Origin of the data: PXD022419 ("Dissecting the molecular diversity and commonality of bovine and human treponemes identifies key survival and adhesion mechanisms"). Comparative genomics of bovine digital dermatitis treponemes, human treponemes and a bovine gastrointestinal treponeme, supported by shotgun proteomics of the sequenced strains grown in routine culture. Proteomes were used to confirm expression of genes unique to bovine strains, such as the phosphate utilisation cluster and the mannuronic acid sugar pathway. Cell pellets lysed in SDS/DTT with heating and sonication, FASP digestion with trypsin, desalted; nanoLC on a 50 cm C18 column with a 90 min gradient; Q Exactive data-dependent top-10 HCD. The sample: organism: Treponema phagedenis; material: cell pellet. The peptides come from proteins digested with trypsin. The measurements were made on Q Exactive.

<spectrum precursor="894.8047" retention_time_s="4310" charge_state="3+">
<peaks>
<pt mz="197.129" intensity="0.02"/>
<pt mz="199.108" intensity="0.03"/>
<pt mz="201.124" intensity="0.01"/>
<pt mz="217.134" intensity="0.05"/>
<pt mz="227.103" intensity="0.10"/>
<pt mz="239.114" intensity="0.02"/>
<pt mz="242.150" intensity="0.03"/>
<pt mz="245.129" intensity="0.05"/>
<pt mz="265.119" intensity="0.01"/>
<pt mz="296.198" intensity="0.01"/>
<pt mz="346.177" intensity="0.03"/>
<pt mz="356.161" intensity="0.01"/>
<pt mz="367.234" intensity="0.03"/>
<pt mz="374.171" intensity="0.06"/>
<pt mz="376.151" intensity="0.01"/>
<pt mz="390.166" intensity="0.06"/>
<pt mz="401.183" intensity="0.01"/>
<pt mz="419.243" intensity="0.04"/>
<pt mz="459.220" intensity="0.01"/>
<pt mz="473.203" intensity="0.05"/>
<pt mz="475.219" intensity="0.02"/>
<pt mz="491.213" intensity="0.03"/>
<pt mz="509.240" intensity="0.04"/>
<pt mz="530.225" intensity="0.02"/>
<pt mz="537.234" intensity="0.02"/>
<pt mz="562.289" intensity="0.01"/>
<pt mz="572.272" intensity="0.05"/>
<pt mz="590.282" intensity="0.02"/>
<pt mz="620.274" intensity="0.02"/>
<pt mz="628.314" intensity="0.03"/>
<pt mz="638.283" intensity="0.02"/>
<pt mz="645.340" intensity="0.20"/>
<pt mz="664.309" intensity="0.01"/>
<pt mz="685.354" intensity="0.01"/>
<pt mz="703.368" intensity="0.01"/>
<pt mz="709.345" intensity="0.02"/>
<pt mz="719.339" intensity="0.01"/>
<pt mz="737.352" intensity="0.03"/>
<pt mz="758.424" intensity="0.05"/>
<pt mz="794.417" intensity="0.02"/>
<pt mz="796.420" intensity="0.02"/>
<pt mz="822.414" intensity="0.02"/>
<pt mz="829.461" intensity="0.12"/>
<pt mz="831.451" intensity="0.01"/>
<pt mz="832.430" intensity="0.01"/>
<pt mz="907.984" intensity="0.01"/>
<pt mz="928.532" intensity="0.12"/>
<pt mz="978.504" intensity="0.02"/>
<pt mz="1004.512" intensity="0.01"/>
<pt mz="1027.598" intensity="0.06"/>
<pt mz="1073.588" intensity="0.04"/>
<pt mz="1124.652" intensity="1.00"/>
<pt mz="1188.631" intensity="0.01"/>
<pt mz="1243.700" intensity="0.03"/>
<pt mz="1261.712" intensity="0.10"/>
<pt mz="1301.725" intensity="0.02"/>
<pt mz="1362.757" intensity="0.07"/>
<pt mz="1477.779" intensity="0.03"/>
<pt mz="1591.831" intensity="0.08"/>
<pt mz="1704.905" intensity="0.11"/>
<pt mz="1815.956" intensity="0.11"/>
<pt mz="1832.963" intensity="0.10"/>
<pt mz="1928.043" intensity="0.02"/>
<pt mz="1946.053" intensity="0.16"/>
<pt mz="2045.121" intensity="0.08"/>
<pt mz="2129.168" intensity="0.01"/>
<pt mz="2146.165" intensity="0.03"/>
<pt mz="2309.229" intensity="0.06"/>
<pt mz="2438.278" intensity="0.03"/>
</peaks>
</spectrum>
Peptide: FPEYTVIQLNDTHPVVAIPELMR
P(correct): 99%
Calculated mass: 2681.3887 Da | Mass error: +1.3 ppm | Backbone bonds with an ion: 18 of 22 | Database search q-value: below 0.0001 | From protein: Alpha-1,4 glucan phosphorylase (glgP, A0A0B7H314)
Assigned peaks:
mz,ion
197.129,internal PV
199.108,internal PE-CO
201.124,internal TV
217.134,a2
227.103,internal PE
239.114,internal TH
242.150,internal IQ
245.129,b2
265.119,internal YT
296.198,internal PVV
346.177,a3
356.161,b3-H2O
367.234,internal PVVA
374.171,b3
390.166,internal PEY
419.243,y3
491.213,internal PEYT
509.240,a4
537.234,b4
590.282,internal PEYTV
620.274,b5-H2O
628.314,y5-NH3
638.283,b5
645.340,y5
703.368,internal PEYTVI
719.339,b6-H2O
737.352,b6
758.424,y6
796.420,y14 2+
829.461,y7
832.430,b7-H2O
907.984,y16-H2O 2+
928.532,y8
1027.598,y9
1073.588,y19 2+
1124.652,y10
1243.700,y11-H2O
1261.712,y11
1362.757,y12
1477.779,y13
1591.831,y14
1704.905,y15
1815.956,y16-NH3
1832.963,y16
1928.043,y17-H2O
1946.053,y17
2045.121,y18
2146.165,y19
2309.229,y20
2438.278,y21